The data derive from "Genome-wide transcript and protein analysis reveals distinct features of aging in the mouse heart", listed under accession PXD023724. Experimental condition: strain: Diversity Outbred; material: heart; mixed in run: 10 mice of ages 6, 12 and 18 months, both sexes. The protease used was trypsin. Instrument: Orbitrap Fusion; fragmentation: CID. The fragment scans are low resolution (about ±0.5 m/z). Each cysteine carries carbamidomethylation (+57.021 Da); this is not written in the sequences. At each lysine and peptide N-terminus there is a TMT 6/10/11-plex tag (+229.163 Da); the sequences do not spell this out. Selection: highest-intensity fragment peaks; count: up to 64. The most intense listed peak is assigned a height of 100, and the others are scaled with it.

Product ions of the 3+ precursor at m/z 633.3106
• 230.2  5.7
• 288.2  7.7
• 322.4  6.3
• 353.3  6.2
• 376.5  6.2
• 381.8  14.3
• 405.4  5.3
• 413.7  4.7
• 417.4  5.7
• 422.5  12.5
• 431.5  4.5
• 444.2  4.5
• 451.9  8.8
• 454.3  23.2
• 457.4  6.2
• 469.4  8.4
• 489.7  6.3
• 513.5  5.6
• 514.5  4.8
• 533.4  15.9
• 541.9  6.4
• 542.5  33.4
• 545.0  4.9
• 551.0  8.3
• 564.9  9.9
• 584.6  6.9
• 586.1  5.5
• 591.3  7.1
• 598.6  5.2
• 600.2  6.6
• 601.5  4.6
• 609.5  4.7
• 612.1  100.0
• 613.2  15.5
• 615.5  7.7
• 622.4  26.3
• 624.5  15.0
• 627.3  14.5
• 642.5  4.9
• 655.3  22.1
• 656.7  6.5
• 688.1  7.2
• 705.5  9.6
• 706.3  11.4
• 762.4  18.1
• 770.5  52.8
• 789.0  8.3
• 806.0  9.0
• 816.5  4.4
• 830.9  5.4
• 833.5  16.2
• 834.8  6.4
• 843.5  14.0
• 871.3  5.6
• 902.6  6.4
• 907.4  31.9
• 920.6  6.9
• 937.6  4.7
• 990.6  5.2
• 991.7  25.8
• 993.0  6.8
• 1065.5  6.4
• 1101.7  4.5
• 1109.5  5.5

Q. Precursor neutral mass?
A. It is 1896.910 Da, since (m/z − 1.00728) × 3 gives that value.

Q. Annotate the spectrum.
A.
| m/z | ion |
|---|---|
| 322.4 | y2 |
| 469.4 | y3 |
| 655.3 | y4 |
| 770.5 | y5 |
| 907.4 | y6 |
| 454.3 | y6++ |
| 1065.5 | y8 |
| 542.5 | b3 |
| 705.5 | b4 |
| 762.4 | b5 |
| 381.8 | b5++ |
| 833.5 | b6 |
| 920.6 | b7 |
| 991.7 | b8 |
| 564.9 | b9++ |
| 622.4 | b10++ |
| 789.0 | b12++ |
| 816.5 | b6-NH3 |
| 451.9 | b7-H2O++ |
| 706.3 | b11-H2O++ |
| 533.4 | y8++ or y13+++ |

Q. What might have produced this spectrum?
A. AIQYGASAHDWM[+15.9949]FR (prob. 99%)

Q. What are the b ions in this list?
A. b3, b4, b5, b6, b7, b8, b9, b10 and b12.

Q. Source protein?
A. Branched-chain-amino-acid aminotransferase, mitochondrial (Bcat2, O35855), residues 379 to 392.

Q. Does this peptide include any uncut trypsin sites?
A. Missed cleavages: none.

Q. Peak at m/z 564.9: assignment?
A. You are looking at b9++ at m/z 564.9, which corresponds to the first 9 residues (AIQYGASAH), charge 2+.